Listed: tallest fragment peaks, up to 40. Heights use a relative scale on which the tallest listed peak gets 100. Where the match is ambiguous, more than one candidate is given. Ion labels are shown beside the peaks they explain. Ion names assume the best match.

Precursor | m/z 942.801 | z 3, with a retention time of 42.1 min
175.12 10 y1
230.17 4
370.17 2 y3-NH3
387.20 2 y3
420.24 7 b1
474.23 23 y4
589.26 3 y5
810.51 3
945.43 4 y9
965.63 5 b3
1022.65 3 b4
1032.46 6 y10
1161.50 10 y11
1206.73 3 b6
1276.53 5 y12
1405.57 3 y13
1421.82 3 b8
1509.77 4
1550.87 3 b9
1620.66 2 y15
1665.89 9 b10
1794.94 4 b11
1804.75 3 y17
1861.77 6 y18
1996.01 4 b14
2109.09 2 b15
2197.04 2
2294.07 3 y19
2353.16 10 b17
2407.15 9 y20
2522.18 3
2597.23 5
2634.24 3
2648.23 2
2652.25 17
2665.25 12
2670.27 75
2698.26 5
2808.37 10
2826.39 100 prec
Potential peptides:
#1 (tmtpro)-DLK(tmtpro)GPSSQEDESGGIEDSPDR | almost certain, 99%
PTMs: a TMTpro tag on the N-terminus and a TMTpro tag on K3; Elemental formula: C104[13C]14H190N28[15N]4O47; Calculated mass: 2825.3812 Da; Explained intensity: 63%; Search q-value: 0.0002; Taxon: Rattus norvegicus; Stretches of unproven order: P5-S6, S7-Q8, P19-D20

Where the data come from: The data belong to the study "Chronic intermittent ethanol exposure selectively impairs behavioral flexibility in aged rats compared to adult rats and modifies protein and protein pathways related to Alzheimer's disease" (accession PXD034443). The sample analysed here came from Rattus norvegicus. Sample details: material: hippocampus; time: young adult (8 weeks old at start); tmt mix: ethanol gavage and water gavage rats; fraction: 16. Protein digestion was performed with trypsin. The peptides were measured on Q Exactive HF.